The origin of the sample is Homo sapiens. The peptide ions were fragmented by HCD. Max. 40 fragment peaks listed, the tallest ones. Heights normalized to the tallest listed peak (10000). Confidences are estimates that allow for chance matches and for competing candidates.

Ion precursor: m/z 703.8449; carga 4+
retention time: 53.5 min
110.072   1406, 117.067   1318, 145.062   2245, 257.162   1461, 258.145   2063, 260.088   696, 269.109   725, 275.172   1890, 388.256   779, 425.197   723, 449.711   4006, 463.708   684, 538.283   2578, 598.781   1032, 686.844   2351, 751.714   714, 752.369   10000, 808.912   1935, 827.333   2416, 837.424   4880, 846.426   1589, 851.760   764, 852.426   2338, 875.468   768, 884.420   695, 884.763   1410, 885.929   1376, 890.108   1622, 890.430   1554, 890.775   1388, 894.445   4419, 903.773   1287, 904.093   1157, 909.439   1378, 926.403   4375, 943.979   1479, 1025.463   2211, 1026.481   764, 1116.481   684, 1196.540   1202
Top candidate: SGDGLMHEVVNGLMERPDWETAIQK
Probability correct: 0.99
Could also be: none
Precursor mass error: +6.6 ppm
Cleavages seen: 12 of 24
Protein match: Sphingosine kinase 1 (SPHK1, Q9NYA1)
Protein positions: 79-103
Residues the ladder does not order: S1-G2, G4-E8, E15-D18, W19-A22, Q24-K25
Assigned peaks: 110.072 is H immonium, 117.067 is a2+, 145.062 is b2+, 257.162 is y2-H2O+, 258.145 is y2-NH3+, 260.088 is b3+, 269.109 is int MH, 275.172 is y2+, 388.256 is y3+, 463.708 is b9++, 598.781 is b12++, 686.844 is y11++, 752.369 is y12++, 808.912 is y13++, 827.333 is b8+, 837.424 is y14++, 851.760 is y22+++, 875.468 is y7+, 885.929 is y15-NH3++, 890.108 is y23+++, 894.445 is y15++, 926.403 is b9+, 943.979 is y16++, 1196.540 is b12+